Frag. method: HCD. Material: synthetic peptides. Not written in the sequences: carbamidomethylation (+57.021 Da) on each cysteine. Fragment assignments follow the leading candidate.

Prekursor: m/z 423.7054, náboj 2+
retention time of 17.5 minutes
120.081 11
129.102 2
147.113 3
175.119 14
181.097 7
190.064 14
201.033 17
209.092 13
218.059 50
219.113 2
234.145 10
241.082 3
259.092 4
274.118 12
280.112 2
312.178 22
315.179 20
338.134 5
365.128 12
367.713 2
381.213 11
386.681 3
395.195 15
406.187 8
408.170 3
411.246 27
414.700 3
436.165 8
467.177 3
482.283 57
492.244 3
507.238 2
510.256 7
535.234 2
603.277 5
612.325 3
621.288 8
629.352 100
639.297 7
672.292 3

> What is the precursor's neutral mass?
M = (m/z − 1.00728) × 2 = 845.396 Da.

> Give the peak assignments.
175.119 (y1 +R); 312.178 (y2 +H); 411.246 (y3 +V); 482.283 (y4 +A); 629.352 (y5 +F); 315.179 (y5^2); 395.195 (y6^2 +C); 218.059 (b2 +GC); 365.128 (b3 +F); 436.165 (b4 +A); 535.234 (b5 +V); 672.292 (b6 +H); 612.325 (y5-17); 386.681 (y6-17^2); 190.064 (a2); 408.170 (a4); 507.238 (a5); 414.700 (p-18^2); 219.113 (internal FA); 120.081 (immonium F)

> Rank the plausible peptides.
GCFAVHR (99%)

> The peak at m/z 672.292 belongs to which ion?
Ion b6 is the peak at m/z 672.292: the first 6 residues (GCFAVH), charge 1+.